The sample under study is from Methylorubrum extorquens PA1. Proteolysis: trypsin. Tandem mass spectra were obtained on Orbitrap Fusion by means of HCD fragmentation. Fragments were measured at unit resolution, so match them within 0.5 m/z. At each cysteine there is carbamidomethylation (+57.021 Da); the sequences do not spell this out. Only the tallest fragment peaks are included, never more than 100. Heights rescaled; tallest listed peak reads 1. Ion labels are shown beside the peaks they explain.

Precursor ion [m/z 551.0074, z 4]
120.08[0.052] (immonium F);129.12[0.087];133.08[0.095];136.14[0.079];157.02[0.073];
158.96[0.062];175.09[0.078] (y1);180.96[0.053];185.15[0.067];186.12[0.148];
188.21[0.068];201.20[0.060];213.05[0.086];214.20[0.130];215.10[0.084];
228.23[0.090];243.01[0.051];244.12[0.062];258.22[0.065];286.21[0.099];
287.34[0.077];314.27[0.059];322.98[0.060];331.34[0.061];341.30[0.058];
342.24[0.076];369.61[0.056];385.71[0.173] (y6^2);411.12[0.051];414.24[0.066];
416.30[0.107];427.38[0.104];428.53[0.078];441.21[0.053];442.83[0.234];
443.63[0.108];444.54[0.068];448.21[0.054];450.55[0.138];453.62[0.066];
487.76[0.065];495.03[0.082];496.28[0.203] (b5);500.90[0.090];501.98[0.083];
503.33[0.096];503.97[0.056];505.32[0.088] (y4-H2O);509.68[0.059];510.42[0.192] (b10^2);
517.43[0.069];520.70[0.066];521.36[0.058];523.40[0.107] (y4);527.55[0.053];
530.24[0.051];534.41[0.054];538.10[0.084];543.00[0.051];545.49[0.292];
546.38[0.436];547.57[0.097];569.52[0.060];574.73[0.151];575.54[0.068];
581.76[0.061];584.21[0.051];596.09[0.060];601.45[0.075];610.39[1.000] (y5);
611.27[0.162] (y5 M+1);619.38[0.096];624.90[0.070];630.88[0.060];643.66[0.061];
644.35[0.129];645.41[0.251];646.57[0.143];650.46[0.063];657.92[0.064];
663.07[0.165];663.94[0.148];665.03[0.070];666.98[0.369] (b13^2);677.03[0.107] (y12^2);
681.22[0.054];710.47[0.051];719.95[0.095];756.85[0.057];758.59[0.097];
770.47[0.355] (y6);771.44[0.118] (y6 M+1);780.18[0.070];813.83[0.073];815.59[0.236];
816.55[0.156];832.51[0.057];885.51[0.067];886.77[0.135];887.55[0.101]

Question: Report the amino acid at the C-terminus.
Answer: R (arginine).

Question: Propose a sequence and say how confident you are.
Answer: ATDAHHTDGLAELVCSNSFR
How sure: firm, 99%

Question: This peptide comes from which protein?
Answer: Methylenetetrahydrofolate--tRNA-(uracil-5-)-methyltransferase TrmFO (trmFO, A9VXT4), residues 38 to 57.

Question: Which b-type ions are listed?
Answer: b5, b10 and b13.

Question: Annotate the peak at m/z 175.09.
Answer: That's y1 at m/z 175.09, in other words the last residue (R), charge 1+.

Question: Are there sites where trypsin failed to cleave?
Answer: No.